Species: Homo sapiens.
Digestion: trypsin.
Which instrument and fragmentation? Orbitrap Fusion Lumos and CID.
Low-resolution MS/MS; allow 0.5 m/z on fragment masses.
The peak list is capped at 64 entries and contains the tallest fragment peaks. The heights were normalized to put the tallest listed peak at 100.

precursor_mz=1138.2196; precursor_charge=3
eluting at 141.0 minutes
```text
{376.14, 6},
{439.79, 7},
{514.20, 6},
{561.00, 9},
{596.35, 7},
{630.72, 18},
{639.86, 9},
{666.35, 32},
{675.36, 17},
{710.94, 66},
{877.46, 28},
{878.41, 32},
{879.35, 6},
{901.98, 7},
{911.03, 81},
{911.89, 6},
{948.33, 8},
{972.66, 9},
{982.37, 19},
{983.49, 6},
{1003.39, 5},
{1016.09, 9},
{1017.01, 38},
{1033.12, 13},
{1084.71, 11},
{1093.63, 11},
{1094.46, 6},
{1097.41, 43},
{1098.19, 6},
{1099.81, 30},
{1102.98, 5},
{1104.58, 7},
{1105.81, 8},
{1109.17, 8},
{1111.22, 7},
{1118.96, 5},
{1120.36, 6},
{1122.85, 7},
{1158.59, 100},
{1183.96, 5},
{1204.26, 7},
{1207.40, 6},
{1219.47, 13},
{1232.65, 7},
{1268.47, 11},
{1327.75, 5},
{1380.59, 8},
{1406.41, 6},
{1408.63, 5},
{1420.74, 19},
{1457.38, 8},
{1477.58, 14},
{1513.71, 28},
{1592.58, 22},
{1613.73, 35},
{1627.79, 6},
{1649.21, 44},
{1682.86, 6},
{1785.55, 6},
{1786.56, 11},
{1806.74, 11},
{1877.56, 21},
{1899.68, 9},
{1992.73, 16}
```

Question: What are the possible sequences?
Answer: (tmt)-HFPPAVIEASAAPSSEPDPDAPPSNDSIAEAP [confident]

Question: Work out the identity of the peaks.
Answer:
- y11, 1097.41
- y14, 1380.59
- y16, 1592.58
- y20, 1992.73
- b2, 514.20
- b6, 878.41
- b6^2, 439.79
- b8^2, 561.00
- b9^2, 596.35
- b10^2, 639.86
- b11^2, 675.36
- b12, 1420.74
- b12^2, 710.94
- b16^2, 911.03
- b18^2, 1017.01
- b20^2, 1122.85
- b21^2, 1158.59
- b27^2, 1457.38
- b28^2, 1513.71
- b30^2, 1613.73
- b31^2, 1649.21
- y10-18, 982.37
- y15-18, 1477.58
- b10-18^2, 630.72
- b11-18^2, 666.35
- b16-18^2, 901.98
- b6 13C, 879.35
- y10-18 13C, 983.49

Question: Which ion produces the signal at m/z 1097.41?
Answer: Ion: y11. m/z: 1097.41. Corresponds to the last 11 residues (PPSNDSIAEAP), charge 1+.

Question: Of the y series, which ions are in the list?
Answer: y11, y14, y16 and y20.

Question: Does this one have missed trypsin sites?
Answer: No missed sites.